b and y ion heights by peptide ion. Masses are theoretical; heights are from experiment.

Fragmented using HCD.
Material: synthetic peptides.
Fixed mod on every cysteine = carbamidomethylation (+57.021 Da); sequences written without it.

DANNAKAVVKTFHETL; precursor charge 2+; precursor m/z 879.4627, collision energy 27
415.157 16 b4+
486.194 46 b5+
499.251 33 y4+
672.388 15 y12++
685.326 35 b7+
698.870 68 b13++
747.367 24 y6+
763.392 100 b14++
784.395 23 b8+
786.431 25 y14++
813.915 85 b15++
821.949 67 y15++
875.462 26 y7+
883.463 32 b9+
974.531 21 y8+
1144.636 39 y10+
1259.674 17 b12+

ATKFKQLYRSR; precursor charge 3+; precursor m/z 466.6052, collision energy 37
173.092 4 b2+
175.119 9 y1+
262.151 4 y2+
347.703 1 y5++
409.250 4 b7++
411.733 8 y6++
418.252 1 y3+
448.255 1 b4+
475.780 33 y7++
549.314 100 y8++
581.315 3 y4+
613.362 30 y9++
663.886 7 y10++
694.399 4 y5+
822.458 5 y6+
950.553 1 y7+

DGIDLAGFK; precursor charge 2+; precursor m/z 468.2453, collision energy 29
147.113 7 y1+
173.056 10 b2+
286.140 5 b3+
294.181 6 y2+
351.203 15 y3+
382.221 5 y7++
401.167 5 b4+
422.240 23 y4+
514.251 1 b5+
535.324 24 y5+
650.351 100 y6+
763.435 17 y7+
820.456 12 y8+

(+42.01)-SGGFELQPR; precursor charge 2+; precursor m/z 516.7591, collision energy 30
175.119 14 y1+
187.071 9 b2+
244.093 69 b3+
272.172 92 y2+
391.161 36 b4+
395.216 11 y6++
400.230 47 y3+
513.314 90 y4+
520.204 19 b5+
633.288 2 b6+
642.357 100 y5+
789.425 29 y6+
846.447 9 y7+
903.468 12 y8+